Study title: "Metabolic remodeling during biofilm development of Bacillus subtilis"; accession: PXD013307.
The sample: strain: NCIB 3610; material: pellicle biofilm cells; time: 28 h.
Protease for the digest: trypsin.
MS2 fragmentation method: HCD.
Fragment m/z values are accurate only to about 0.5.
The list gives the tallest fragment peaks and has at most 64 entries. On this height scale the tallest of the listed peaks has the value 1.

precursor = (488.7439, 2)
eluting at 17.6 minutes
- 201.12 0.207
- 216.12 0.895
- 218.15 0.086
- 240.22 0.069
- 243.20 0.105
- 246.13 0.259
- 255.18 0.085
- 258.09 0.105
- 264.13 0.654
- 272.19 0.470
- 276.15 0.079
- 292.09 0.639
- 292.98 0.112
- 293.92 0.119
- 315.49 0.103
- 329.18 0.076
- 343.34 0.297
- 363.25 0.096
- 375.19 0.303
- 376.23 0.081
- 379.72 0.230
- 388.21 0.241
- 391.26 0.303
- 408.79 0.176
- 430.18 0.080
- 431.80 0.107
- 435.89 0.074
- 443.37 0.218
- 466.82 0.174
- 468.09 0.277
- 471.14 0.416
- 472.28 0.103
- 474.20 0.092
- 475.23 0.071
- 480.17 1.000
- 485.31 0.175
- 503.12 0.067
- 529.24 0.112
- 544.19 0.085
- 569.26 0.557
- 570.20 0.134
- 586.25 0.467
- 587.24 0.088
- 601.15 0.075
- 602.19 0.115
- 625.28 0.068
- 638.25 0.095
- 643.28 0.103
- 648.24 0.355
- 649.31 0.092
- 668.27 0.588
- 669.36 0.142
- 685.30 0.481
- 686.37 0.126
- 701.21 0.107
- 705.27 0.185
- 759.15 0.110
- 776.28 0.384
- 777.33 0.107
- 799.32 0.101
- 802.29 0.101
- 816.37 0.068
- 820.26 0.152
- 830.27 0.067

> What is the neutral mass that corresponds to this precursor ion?
Take the m/z, subtract 1.00728, multiply what remains by 2, and you get 975.473 Da.

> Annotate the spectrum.
* 243.20 = y4^2+
* 255.18 = y2-NH3
* 264.13 = a2
* 272.19 = y2
* 292.09 = b2
* 293.92 = y5^2+
* 343.34 = y6^2+
* 363.25 = a3
* 391.26 = b3
* 408.79 = y7^2+
* 474.20 = b4-H2O
* 480.17 = parent-H2O^2+
* 485.31 = y4
* 586.25 = y5
* 587.24 = y5 M+1
* 685.30 = y6
* 686.37 = y6 M+1
* 705.27 = b6
* 802.29 = b7
* 816.37 = y7

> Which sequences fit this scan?
C[Carbamidomethyl]MVTGRPR, probability 0.99

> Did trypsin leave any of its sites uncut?
No, none.